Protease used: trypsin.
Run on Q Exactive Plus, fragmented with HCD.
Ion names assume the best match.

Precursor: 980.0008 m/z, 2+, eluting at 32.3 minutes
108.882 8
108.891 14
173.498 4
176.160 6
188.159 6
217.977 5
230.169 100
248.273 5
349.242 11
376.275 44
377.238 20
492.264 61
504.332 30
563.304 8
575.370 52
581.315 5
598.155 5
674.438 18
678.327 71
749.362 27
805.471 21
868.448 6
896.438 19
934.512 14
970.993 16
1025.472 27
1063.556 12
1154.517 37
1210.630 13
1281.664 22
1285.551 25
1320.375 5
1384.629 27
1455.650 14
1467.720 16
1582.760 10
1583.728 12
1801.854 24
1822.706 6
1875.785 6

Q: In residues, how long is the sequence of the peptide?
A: 13 residues in total.

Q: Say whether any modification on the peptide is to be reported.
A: Yes; a TMT 6/10/11-plex tag on the N-terminus, deamidation on N2 and a TMT 6/10/11-plex tag on K13.

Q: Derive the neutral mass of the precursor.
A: From (m/z − 1.00728) × 2 we get 1957.987 Da.

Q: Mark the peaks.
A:
| m/z | ion |
|---|---|
| 376.275 | y1 |
| 504.332 | y2 |
| 575.370 | y3 |
| 674.438 | y4 |
| 805.471 | y5 |
| 934.512 | y6 |
| 1063.556 | y7 |
| 1210.630 | y8 |
| 1281.664 | y9 |
| 1467.720 | y11 |
| 1582.760 | y12 |
| 377.238 | b1 |
| 492.264 | b2 |
| 563.304 | b3 |
| 678.327 | b4 |
| 749.362 | b5 |
| 896.438 | b6 |
| 1025.472 | b7 |
| 1154.517 | b8 |
| 1285.551 | b9 |
| 1384.629 | b10 |
| 1455.650 | b11 |
| 1583.728 | b12 |
| 349.242 | a1 |
| 970.993 | parent-H2O++ |
| 230.169 | whole tag |

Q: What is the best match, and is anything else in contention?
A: [TMT6plex]-FN[Deamidated]ADAFEEMVAQK[TMT6plex]
Chance of being right: 99%

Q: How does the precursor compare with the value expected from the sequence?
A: A theoretical m/z of 980.0003 puts the error at +0.5 ppm.

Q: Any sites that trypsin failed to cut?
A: No.

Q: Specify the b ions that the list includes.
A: b1, b2, b3, b4, b5, b6, b7, b8, b9, b10, b11 and b12.